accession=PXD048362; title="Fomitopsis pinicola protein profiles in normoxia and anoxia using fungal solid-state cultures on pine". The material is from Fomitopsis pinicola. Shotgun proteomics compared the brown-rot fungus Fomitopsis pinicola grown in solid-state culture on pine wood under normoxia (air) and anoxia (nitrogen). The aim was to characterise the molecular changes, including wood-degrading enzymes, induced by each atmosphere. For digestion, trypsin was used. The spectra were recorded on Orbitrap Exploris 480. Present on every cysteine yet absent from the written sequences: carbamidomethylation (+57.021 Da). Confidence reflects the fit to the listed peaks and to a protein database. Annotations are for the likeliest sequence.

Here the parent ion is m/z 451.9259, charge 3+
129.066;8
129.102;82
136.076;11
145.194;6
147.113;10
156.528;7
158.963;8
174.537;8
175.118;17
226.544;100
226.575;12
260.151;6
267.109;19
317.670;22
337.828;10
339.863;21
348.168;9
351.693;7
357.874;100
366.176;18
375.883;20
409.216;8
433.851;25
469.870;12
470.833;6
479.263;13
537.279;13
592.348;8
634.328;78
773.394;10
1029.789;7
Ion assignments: 634.33 [y5]; 317.67 [y5^2+]; 267.11 [b2]; 366.18 [b3]; 175.12 [y1]; 537.28 [y4]; 479.26 [b4]; 136.08 [immonium Y]; 348.17 [b3-H2O]; 592.35 [b5]; 409.22 [y3]
First choice: HEVLLKPQYAR
Estimated probability: 99%
Elemental formula: C62H100N18O16 | Cleavages seen: 8 of 10 | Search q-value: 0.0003 | Measured neutral mass: 1352.756 Da